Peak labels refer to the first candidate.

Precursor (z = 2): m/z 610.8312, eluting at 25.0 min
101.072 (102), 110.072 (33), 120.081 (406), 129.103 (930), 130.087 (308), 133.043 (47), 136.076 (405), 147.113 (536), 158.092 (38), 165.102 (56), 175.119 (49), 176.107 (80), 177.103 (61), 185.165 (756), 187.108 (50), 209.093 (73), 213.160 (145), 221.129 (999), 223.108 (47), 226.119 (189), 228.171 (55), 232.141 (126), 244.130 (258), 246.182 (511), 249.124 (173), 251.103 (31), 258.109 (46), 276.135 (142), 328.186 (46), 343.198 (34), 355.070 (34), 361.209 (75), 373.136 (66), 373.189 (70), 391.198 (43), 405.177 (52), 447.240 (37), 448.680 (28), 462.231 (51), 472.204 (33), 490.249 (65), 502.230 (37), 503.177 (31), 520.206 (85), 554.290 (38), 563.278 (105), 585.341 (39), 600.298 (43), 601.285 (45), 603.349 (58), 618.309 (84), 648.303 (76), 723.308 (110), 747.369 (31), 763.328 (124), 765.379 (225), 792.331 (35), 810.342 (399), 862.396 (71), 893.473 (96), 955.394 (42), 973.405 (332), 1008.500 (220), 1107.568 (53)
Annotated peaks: {"y1": 147.113, "y2": 246.182, "y3": 361.209, "y4": 490.249, "y5": 618.309, "y6": 765.379, "y7": 893.473, "y7²⁺": 447.240, "y8": 1008.500, "y9": 1107.568, "y9²⁺": 554.290, "b2": 213.160, "b3": 328.186, "b5": 603.349, "y1-H2O": 129.103, "y1-NH3": 130.087, "y2-H2O": 228.171, "y3-H2O": 343.198, "y5-H2O": 600.298, "y5-NH3": 601.285, "y6-H2O": 747.369, "b5-H2O": 585.341, "a2": 185.165, "int. QED": 373.136, "int. DKF": 391.198, "int. FQE": 405.177, "int. QEDV": 472.204, "int. FQED": 520.206, "imm Q": 101.072, "imm F": 120.081}
Proposed peptide: LVDKFQEDVK
P(correct): 0.99
Other contenders: nothing close
PTMs: none
Mass error: +2.5 ppm
Matched intensity: 54%
Cleavages seen: 9 of 9
Measured neutral mass: 1219.648 Da
Residues the ladder does not order: none

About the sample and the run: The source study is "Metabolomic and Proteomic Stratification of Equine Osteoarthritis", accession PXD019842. In terms of species, the sample is from Equus caballus. Conditions of this sample: material: synovial fluid; extract: native (no depletion). Cleaved with trypsin. Which instrument? Q Exactive.